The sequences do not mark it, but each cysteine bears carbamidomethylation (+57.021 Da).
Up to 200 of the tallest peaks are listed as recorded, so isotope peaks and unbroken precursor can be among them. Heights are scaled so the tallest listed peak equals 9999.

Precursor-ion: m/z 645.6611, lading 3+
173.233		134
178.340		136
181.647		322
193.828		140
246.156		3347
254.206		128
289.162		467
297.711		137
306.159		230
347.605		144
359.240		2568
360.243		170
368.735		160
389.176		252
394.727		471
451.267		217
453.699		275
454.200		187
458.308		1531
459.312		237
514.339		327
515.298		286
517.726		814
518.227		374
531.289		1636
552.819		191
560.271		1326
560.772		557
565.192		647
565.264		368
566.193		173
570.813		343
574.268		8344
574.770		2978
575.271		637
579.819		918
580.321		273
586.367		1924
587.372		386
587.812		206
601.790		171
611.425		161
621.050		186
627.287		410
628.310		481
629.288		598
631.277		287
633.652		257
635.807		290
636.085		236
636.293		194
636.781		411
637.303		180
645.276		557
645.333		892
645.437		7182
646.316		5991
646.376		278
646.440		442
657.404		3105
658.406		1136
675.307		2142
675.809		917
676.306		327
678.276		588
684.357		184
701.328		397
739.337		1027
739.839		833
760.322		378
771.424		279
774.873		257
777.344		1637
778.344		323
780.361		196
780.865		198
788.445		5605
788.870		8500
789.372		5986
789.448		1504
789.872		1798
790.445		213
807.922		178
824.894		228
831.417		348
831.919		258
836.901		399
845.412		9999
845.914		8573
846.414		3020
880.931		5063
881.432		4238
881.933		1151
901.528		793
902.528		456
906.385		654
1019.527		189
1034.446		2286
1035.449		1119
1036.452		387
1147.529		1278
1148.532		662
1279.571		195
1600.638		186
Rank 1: M[+15.9949]SSNELVEQIMAQVIAR (0.99)
Intensity explained: 27%
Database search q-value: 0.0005
Neutral mass: 1933.961 Da
Peak identities: y2 at 246.156, y3 at 359.240, y3 13C at 360.243, y7++ at 394.727, y8++ at 451.267, y4 at 458.308, y4 13C at 459.312, y9++ at 515.298, b5 at 565.192, b5 13C at 566.193, y10-H2O++ at 570.813, y10++ at 579.819, y10++ 13C at 580.321, y5 at 586.367, y5 13C at 587.372, y6 at 657.404, y6 13C at 658.406, b6 at 678.276, b7-NH3 at 760.322, y7-NH3 at 771.424, b7 at 777.344, b7 13C at 778.344, y7 at 788.445, y7 13C at 789.448, y7 13C2 at 790.445, y8 at 901.528, y8 13C at 902.528, b8 at 906.385, b9 at 1034.446, b9 13C at 1035.449, b9 13C2 at 1036.452, b10 at 1147.529, b10 13C at 1148.532

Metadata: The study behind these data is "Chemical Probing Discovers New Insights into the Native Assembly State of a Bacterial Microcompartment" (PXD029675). Source species: Salmonella enterica subsp. enterica serovar Typhimurium str. LT2. Experimental condition: strain: LT2; treatment: DSSO cross-linker. Enzyme used for proteolysis: trypsin. Instrument and fragmentation method: Orbitrap Fusion Lumos, CID.